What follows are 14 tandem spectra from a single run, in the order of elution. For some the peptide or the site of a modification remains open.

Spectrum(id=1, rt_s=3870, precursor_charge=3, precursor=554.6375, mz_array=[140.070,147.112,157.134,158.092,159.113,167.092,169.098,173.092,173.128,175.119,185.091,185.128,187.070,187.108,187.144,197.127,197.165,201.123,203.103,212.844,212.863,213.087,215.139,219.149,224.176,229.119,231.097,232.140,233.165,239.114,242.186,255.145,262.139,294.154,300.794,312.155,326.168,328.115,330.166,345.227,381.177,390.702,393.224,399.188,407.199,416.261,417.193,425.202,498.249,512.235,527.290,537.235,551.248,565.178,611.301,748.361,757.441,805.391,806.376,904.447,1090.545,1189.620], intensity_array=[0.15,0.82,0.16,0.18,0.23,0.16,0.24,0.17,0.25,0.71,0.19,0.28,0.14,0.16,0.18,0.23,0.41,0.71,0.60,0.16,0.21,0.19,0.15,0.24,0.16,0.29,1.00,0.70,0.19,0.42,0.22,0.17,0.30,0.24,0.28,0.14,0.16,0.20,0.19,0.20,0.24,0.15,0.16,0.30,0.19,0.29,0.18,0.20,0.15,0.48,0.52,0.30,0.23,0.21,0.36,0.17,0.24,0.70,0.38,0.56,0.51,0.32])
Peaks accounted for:
  147.112 y1
  262.139 y2
  425.202 y3
  512.235 y4
  611.301 y5
  748.361 y6
  904.447 y8
  1090.545 y10
  1189.620 y11
  242.186 b2
  757.441 b7
  224.176 b2-H2O
  294.154 internal-VGH
  312.155 internal-TEV-H2O
  330.166 internal-TEV
  393.224 internal-VVGH
Best hit: KITEVSVVGHVSYDK with an M+1 precursor [secure, 99%]

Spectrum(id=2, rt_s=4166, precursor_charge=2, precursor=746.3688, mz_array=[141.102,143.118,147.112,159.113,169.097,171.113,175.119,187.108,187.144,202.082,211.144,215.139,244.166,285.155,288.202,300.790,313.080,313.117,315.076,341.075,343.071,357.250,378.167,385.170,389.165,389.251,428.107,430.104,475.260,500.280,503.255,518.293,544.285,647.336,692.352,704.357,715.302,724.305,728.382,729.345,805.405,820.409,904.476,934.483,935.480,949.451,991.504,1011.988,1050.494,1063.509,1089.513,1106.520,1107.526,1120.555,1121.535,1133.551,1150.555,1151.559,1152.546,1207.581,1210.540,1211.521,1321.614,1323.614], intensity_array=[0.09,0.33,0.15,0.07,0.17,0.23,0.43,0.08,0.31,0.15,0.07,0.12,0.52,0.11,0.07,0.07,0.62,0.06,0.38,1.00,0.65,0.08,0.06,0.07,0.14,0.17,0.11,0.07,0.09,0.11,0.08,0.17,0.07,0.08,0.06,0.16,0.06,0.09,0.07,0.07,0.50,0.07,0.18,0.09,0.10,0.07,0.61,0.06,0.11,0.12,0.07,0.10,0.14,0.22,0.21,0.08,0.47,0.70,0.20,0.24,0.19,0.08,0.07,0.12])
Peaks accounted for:
  175.119 y1
  288.202 y2
  389.251 y3
  518.293 y4
  704.357 y5
  805.405 y6
  904.476 y7
  991.504 y8
  1120.555 y9
  1207.581 y10
  1321.614 y11
  171.113 b2
  285.155 b3
  500.280 y4-H2O
  143.118 a2
Best hit: GLNSESVTE[Carbamidomethyl]ETLR [favoured, 75%]; alternatively something else [outside chance, 25%]

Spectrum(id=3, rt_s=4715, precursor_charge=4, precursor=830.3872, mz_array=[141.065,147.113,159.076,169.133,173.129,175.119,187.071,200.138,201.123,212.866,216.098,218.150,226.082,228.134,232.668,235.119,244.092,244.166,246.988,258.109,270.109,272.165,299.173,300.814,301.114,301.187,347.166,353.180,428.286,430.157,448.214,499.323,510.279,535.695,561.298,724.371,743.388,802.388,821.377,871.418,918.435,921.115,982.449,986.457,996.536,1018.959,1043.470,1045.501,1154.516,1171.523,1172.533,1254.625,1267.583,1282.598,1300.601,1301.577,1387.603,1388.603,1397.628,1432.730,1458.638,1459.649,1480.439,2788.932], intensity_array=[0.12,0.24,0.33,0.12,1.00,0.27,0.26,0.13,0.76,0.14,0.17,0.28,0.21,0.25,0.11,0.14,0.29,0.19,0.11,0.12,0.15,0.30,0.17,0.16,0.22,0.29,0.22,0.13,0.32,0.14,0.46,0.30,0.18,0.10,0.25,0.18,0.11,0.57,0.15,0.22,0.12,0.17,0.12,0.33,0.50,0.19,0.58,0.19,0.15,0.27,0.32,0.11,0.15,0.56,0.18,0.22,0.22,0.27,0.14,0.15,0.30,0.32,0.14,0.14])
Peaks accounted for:
  147.113 y1
  218.150 y2
  428.286 y4
  499.323 y5
  743.388 y7
  996.536 y10
  1300.601 y12
  1018.959 y20++
  187.071 b2
  301.114 b3
  430.157 b4
  986.457 b9
  1282.598 b12
  200.138 y2-H2O
  201.123 y2-NH3
  159.076 a2
  216.098 internal-SAG
  258.109 internal-AGE
  353.180 internal-PPSA
Best hit: GENEETLGRPAQPPSAGETPHS[Phospho]PGVEDAPIAK [favoured, 65%]; alternatively GENEETLGRPAQPPSAGET[Phospho]PHSPGVEDAPIAK [outside chance, 10%]; alternatively GENEETLGRPAQPPS[Phospho]AGETPHSPGVEDAPIAK [outside chance, 5%]; alternatively something else [outside chance, 20%]
Same sequence; the site is what is uncertain.

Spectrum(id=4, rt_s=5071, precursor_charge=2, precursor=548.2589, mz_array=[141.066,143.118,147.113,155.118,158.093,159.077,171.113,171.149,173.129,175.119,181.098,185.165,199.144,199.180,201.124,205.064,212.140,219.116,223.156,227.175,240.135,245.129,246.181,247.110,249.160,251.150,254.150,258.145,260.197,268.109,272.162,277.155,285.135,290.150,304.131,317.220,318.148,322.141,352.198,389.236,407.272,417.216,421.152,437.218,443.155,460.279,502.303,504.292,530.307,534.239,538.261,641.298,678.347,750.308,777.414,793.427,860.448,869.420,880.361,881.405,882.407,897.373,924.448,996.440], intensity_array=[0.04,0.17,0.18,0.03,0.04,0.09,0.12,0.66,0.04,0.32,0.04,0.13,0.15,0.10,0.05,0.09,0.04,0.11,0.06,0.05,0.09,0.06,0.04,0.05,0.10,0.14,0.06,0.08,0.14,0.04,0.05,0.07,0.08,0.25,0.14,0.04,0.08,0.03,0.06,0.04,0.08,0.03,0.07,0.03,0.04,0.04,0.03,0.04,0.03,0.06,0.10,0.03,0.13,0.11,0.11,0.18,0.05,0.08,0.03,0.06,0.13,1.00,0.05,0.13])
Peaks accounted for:
  175.119 y1
  290.150 y2
  437.218 y3
  538.261 y4
  318.148 y5++
  750.308 y6
  897.373 y7
  996.440 y8
  199.144 b2
  158.093 y1-NH3
  880.361 y7-NH3
  641.298 b6-H2O
  171.149 a2
Best hit: VVFDD[Dehydrated]TFDR [uncertain, 45%]; alternatively VVFD[Dehydrated]DTFDR [uncertain, 40%]
Same sequence; the site is what is uncertain.

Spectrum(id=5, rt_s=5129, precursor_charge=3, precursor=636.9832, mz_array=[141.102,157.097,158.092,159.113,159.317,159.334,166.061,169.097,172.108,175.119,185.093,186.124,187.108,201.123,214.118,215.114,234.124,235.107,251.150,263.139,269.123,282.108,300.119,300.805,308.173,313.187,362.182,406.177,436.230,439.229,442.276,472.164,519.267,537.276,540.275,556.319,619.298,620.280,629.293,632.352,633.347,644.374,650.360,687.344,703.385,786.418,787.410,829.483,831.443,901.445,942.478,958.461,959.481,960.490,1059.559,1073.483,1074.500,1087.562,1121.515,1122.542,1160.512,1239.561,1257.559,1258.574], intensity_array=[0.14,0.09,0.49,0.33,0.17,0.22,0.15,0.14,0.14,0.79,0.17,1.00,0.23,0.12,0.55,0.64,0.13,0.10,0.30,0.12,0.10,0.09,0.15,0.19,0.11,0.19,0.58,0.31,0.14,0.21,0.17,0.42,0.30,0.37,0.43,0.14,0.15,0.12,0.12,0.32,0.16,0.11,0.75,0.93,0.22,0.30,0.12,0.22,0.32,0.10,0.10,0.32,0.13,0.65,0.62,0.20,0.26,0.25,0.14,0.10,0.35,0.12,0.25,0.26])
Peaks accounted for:
  175.119 y1
  439.229 y3
  540.275 y4
  687.344 y5
  786.418 y6
  901.445 y7
  958.461 y8
  1073.483 y9
  1160.512 y10
  1257.559 y11
  629.293 y11++
  251.150 b2
  308.173 b3
  436.230 b4
  537.276 b5
  650.360 b6
  1121.515 b11
  158.092 y1-NH3
  1239.561 y11-H2O
  620.280 y11-H2O++
  519.267 b5-H2O
  632.352 b6-H2O
  157.097 internal-PS-CO
  185.093 internal-PS
  282.108 internal-PSD-H2O
  300.119 internal-PSD
  472.164 internal-PSDGD
Best hit: IHGQTIPSDGDVFTYTR with an M+2 precursor [secure, 99%]

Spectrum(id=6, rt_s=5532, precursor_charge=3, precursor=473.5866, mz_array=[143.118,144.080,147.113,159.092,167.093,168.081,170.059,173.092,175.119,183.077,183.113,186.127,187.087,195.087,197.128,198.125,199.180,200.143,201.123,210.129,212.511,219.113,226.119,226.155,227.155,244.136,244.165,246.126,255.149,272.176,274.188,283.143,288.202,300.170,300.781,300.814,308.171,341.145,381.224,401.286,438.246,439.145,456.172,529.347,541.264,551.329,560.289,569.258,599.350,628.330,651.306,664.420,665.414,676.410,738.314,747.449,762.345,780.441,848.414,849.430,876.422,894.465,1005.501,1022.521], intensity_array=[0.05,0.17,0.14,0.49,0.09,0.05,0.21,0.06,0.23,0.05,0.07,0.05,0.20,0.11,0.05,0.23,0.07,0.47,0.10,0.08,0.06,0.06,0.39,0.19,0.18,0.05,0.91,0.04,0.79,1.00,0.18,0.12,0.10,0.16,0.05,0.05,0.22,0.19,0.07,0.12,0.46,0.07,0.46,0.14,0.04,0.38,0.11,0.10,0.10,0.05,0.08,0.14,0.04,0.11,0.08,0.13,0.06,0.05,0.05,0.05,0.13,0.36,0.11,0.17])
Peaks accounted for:
  147.113 y1
  244.165 y2
  381.224 y3
  438.246 y4
  551.329 y5
  664.420 y6
  894.465 y8
  1022.521 y9
  560.289 y10++
  300.170 b2
  226.155 y2-H2O
  1005.501 y9-NH3
  738.314 b6-NH3
  272.176 a2
  167.093 internal-GH-CO
  195.087 internal-GH
  198.125 internal-PQ-CO
  226.119 internal-PQ
  308.171 internal-LGH
  341.145 internal-PQN[Deamidated]
  456.172 internal-PQN[Deamidated]D
  569.258 internal-PQN[Deamidated]DL
  159.092 immonium W
Best hit: WIPQN[Deamidated]DLLGHPK [outside chance, 30%]; alternatively WLPQN[Deamidated]DLLGHPK [outside chance, 30%]; alternatively WLPQN[Deamidated]DILGHPK [outside chance, 30%]
I/L variants: identical fragment masses.

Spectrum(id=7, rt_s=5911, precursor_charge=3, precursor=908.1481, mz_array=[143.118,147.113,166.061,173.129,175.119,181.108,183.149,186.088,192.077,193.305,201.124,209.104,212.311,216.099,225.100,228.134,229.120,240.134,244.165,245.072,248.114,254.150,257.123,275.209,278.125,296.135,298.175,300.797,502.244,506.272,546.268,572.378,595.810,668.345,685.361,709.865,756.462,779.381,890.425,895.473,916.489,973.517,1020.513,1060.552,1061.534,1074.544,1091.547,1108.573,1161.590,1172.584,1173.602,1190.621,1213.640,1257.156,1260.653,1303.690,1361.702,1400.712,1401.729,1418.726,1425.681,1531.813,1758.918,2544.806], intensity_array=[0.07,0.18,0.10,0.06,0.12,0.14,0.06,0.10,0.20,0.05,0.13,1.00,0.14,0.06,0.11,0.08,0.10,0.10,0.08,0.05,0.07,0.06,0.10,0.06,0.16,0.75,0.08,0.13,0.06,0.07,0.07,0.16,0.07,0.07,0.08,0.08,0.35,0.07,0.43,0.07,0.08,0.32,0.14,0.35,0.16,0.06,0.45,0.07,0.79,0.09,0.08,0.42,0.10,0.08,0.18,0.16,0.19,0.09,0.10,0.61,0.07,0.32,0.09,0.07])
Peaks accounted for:
  147.113 y1
  275.209 y2
  572.378 y5
  756.462 y7
  916.489 y8
  973.517 y9
  1060.552 y10
  1161.590 y11
  1260.653 y12
  1361.702 y13
  1418.726 y14
  709.865 y14++
  1531.813 y15
  1758.918 y18
  1108.573 y22++
  1213.640 y24++
  1257.156 y25++
  209.104 b2
  296.135 b3
  506.272 b5
  1020.513 b10
  1091.547 b11
  546.268 b11++
  1190.621 b12
  595.810 b12++
  1303.690 b13
  1400.712 y14-H2O
  1401.729 y14-NH3
  278.125 b3-H2O
  502.244 b10-NH3++
  1172.584 b12-H2O
  1173.602 b12-NH3
  181.108 a2
  173.129 internal-TV-CO
  201.124 internal-TV
  216.099 internal-NT
  225.100 internal-HS
  228.134 internal-LN
  298.175 internal-SPI
Best hit: AHSPILNTEGAVIGTVTSGC[Carbamidomethyl]PSPSLKK with an M+1 precursor [secure, 99%]

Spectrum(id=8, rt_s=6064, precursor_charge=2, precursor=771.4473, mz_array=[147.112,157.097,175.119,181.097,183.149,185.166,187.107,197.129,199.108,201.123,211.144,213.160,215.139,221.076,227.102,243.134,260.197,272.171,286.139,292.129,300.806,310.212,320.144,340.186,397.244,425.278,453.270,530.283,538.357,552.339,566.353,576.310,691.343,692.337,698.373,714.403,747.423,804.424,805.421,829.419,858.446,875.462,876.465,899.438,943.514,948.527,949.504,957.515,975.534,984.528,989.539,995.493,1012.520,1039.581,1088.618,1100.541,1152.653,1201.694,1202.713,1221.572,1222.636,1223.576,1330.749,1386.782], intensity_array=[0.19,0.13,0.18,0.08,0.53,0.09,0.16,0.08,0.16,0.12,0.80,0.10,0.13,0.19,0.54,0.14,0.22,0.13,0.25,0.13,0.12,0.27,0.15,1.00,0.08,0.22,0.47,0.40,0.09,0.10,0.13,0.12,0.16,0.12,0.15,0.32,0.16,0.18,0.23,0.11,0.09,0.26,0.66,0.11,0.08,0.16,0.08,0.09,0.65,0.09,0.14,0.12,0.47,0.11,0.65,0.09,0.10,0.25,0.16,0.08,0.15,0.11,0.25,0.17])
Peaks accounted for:
  147.112 y1
  260.197 y2
  747.423 y6
  876.465 y7
  975.534 y8
  1088.618 y9
  1201.694 y10
  1330.749 y11
  714.403 y12++
  211.144 b2
  340.186 b3
  453.270 b4
  566.353 b5
  1152.653 b10
  957.515 y8-H2O
  183.149 a2
  425.278 a4
  538.357 a5
  185.166 internal-LV-CO
  199.108 internal-PE-CO
  213.160 internal-LV
  215.139 internal-EI-CO
  227.102 internal-PE
  243.134 internal-EI
  552.339 internal-PEILV
Best hit: LPEILVETKEELK with an M+1 precursor [secure, 99%]

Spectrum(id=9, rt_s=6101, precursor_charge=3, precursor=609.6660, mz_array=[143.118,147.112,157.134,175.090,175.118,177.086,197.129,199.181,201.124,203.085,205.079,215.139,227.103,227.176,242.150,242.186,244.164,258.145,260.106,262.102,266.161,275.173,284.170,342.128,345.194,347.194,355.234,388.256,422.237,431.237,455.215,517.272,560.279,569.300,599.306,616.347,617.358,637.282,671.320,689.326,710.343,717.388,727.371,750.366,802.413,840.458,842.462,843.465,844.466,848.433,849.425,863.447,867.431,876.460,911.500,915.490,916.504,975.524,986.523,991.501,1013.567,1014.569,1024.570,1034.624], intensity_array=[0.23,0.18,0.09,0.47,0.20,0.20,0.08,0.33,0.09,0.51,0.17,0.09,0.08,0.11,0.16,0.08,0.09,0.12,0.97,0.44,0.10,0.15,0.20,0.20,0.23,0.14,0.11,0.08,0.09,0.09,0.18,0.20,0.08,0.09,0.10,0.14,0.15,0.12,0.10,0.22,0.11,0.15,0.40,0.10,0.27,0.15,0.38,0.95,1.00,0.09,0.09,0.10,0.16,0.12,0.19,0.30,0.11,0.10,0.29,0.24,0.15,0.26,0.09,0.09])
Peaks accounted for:
  147.112 y1
  284.170 y2
  431.237 y3
  560.279 y4
  689.326 y5
  802.413 y6
  915.490 y7
  986.523 y8
  242.186 b2
  599.306 b6
  727.371 b7
  840.458 b8
  911.500 b9
  1024.570 b10
  266.161 y2-H2O
  671.320 y5-H2O
  710.343 b7-NH3
Best hit: KLDAGNQLALIEEFHK with an M+1 precursor [secure, 99%]

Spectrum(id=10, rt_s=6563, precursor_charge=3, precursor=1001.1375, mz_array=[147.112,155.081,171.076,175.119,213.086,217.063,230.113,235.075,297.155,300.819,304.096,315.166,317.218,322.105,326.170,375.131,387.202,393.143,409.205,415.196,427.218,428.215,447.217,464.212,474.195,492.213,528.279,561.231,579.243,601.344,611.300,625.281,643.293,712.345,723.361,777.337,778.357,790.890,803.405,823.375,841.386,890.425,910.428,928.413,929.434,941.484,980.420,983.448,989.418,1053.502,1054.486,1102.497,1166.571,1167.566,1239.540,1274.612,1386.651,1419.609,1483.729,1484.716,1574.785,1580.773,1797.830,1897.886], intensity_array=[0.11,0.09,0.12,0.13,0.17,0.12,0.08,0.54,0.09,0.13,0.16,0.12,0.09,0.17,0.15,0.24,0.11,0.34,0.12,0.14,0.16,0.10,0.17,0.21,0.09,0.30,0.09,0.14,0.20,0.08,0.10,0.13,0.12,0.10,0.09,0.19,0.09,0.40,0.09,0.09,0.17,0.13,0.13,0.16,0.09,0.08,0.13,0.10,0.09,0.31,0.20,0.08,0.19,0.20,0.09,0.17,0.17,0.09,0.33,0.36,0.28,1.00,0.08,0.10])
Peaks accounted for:
  147.112 y1
  317.218 y3
  601.344 y5
  803.405 y7
  890.425 y8
  1053.502 y9
  1166.571 y10
  1386.651 y12
  1483.729 y13
  1580.773 y14
  790.890 y14++
  1897.886 y17
  235.075 b2
  322.105 b3
  393.143 b4
  492.213 b5
  579.243 b6
  777.337 b8
  989.418 b10
  1102.497 b11
  1419.609 b14
  1054.486 y19-H2O++
  171.076 b2-CH4SO
  217.063 b2-H2O
  304.096 b3-H2O
  375.131 b4-H2O
  428.215 b5-CH4SO
  474.195 b5-H2O
  561.231 b6-H2O
  464.212 a5
  155.081 internal-PG
  213.086 internal-PD
  326.170 internal-PDI
  415.196 internal-PPGY
  427.218 internal-TPDI
  528.279 internal-PPGYI
  643.293 internal-PDITSE
  1167.566 y10 M+1
Best hit: M[Oxidation]SSAVSPTPDITSEPPGYIYSSDFHAVK with an M+2 precursor [secure, 99%]

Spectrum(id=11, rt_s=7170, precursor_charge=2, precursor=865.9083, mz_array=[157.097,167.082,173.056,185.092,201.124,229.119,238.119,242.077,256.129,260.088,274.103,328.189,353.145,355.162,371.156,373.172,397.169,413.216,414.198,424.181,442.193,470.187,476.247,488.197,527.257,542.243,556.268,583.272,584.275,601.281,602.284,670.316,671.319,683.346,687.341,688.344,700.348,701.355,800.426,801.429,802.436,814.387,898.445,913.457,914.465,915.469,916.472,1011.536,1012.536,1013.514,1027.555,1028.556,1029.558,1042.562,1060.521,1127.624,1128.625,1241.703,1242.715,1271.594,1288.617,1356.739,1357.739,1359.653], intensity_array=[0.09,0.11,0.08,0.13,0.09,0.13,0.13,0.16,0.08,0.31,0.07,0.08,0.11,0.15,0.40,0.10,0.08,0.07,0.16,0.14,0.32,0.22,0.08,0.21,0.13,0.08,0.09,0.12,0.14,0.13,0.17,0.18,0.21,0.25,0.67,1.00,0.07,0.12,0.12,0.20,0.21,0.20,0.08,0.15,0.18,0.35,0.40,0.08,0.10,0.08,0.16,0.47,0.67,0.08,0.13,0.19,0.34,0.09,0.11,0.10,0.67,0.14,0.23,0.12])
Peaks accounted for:
  898.445 y7
  1011.536 y8
  1271.594 y10
  442.193 b4-NH3
  814.387 b7-H2O
  1012.536 y8 M+1
Best hit: EKSNMEIDMTYQLK with an M+1 precursor [outside chance, 25%]; alternatively EKSN[Deamidated]MEIDMTYQLK [outside chance, 15%]; alternatively something else [uncertain, 60%]
The 1 Da shift has two readings: isotope or deamidation.

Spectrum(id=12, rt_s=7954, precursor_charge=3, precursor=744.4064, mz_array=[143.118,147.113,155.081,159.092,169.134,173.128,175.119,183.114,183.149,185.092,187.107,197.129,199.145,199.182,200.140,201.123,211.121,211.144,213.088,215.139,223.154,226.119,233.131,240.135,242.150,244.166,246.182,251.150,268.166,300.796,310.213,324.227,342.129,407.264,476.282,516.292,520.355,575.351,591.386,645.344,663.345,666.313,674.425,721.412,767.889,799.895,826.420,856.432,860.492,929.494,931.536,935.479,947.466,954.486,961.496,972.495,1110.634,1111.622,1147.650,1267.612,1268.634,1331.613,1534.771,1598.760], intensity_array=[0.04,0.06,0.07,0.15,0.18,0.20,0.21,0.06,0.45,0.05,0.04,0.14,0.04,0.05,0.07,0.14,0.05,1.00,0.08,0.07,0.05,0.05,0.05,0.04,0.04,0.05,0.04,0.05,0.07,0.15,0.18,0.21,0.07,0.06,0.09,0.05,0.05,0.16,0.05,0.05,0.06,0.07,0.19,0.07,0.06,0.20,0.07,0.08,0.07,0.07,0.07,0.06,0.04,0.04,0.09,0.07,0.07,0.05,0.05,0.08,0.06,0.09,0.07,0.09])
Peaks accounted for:
  175.119 y1
  972.495 y8
  1331.613 y11
  666.313 y11++
  1598.760 y14
  799.895 y14++
  856.432 y15++
  961.496 y17++
  211.144 b2
  310.213 b3
  407.264 b4
  520.355 b5
  1267.612 y11-CH4SO
  1534.771 y14-CH4SO
  767.889 y14-CH4SO++
  183.149 a2
  155.081 internal-PG
  169.134 internal-PV-CO
  197.129 internal-PV
  268.166 internal-LPG
  324.227 internal-PIL
  591.386 internal-PILPGL
Best hit: IPVPILPGLPM[Oxidation]N[Deamidated]NHGNYIVR [favoured, 75%]; alternatively IPVPILPGLPM[Oxidation]NN[Deamidated]HGNYIVR [outside chance, 5%]; alternatively something else [outside chance, 20%]
Same sequence; the site is what is uncertain.

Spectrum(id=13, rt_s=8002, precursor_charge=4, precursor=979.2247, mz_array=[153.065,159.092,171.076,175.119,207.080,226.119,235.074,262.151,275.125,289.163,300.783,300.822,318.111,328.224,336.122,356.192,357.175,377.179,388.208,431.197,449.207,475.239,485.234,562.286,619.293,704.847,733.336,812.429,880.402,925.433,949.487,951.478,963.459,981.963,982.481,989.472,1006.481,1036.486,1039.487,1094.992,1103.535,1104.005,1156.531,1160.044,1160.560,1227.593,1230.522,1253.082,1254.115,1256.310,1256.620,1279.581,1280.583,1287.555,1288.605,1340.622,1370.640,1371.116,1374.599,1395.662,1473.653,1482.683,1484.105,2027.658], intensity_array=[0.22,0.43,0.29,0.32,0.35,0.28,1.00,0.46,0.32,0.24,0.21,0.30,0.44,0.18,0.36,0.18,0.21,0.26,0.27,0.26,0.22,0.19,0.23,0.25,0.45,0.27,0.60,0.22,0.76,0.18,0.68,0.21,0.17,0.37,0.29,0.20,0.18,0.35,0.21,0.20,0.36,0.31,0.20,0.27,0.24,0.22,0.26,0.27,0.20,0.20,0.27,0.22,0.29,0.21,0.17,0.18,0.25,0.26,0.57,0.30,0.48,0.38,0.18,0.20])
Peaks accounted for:
  175.119 y1
  289.163 y3
  475.239 y4
  619.293 y6
  733.336 y7
  880.402 y8
  1036.486 y10
  1279.581 y12
  925.433 y17++
  981.963 y18++
  1039.487 y19++
  1103.535 y20++
  1160.044 y21++
  1253.082 y22++
  1288.605 y23++
  1482.683 y26++
  235.074 b2
  336.122 b3
  449.207 b4
  562.286 b5
  812.429 b7
  949.487 b8
  704.847 b12++
  1094.992 y20-NH3++
  171.076 b2-CH4SO
  318.111 b3-H2O
  431.197 b4-H2O
  207.080 a2
  226.119 internal-PQ
  275.125 internal-HH
  328.224 internal-TLL
  357.175 internal-LQD
  388.208 internal-IHH
  159.092 immonium W
  1280.583 y12 M+1
Best hit: M[Oxidation]STLLIHHPQYAWLQDLGLREDNEGVFNGSWGGR with an M+1 precursor [uncertain, 50%]; alternatively M[Oxidation]STLLIHHPQYAWLQ[Deamidated]DLGLREDNEGVFNGSWGGR [uncertain, 45%]
The 1 Da shift has two readings: isotope or deamidation.

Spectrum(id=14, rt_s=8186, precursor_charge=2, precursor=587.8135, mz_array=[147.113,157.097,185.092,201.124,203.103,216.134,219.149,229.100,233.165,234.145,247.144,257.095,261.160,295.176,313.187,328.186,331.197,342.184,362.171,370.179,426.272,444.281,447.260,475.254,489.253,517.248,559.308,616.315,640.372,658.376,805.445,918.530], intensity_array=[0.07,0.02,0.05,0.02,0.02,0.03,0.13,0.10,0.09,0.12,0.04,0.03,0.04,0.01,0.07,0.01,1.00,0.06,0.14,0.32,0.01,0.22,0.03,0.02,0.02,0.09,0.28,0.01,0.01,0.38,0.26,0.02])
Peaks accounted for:
  147.113 y1
  234.145 y2
  331.197 y3
  444.281 y4
  559.308 y5
  658.376 y6
  805.445 y7
  918.530 y8
  257.095 b2
  370.179 b3
  517.248 b4
  616.315 b5
  216.134 y2-H2O
  313.187 y3-H2O
  426.272 y4-H2O
  640.372 y6-H2O
  229.100 a2
  342.184 a3
  489.253 a4
  157.097 internal-PS-CO
  185.092 internal-PS
  219.149 internal-FV-CO
  233.165 internal-LF-CO
  247.144 internal-FV
  261.160 internal-LF
  328.186 internal-VDI
  362.171 internal-FVD
  475.254 internal-LFVD
Best hit: C[Pyro-carbamidomethyl]LLFVDIPSK [favoured, 75%]; alternatively something else [outside chance, 25%]

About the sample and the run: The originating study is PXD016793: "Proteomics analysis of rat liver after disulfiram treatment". This one is from Rattus norvegicus. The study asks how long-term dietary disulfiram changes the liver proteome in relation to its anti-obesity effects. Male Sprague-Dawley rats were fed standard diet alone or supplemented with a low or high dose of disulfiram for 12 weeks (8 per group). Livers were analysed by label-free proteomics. Sample conditions: strain: Sprague-Dawley; material: liver; treatment: disulfiram; dose: 100 mg/kg body weight; medium: standard diet; time: 12 weeks. Protease used: trypsin. Fragmentation was carried out by HCD, with Q Exactive as the instrument.